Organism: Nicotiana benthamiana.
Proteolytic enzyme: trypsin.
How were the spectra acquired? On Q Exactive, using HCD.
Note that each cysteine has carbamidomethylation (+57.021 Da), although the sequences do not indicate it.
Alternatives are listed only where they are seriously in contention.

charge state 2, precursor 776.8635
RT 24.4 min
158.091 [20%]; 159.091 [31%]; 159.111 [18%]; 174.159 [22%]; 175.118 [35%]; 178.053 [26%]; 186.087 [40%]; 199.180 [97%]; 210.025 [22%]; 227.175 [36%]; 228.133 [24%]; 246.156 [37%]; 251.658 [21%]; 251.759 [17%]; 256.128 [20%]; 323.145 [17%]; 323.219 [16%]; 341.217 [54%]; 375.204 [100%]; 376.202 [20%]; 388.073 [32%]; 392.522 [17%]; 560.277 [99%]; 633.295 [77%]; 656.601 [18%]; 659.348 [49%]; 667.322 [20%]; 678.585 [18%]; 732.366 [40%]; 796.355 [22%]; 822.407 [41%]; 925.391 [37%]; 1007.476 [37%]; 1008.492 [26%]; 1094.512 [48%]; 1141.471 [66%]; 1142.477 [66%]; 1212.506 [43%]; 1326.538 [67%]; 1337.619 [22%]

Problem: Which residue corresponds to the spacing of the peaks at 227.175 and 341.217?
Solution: The gap comes to 114.042. The residue that fits is asparagine (N), residue mass 114.043.

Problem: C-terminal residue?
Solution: Lysine [K].

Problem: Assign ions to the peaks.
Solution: a2 199.18, b2 227.18, b3 341.22, y3 375.20, y6 796.36, y7 925.39, y9 1141.47, y9 M+1 1142.48, y10 1212.51, y11 1326.54

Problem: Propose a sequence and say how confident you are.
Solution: LLNASEEEYEPMK, near certain, 99%

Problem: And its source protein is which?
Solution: Respiratory burst oxidase homolog protein C (LOC104225555, A0A1U7WN43, Nicotiana sylvestris), residues 478 to 490; the same sequence is also encoded elsewhere (other genes: 3).

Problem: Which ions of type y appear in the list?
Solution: y3, y6, y7, y9, y10 and y11.

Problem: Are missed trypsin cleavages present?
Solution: The peptide contains none.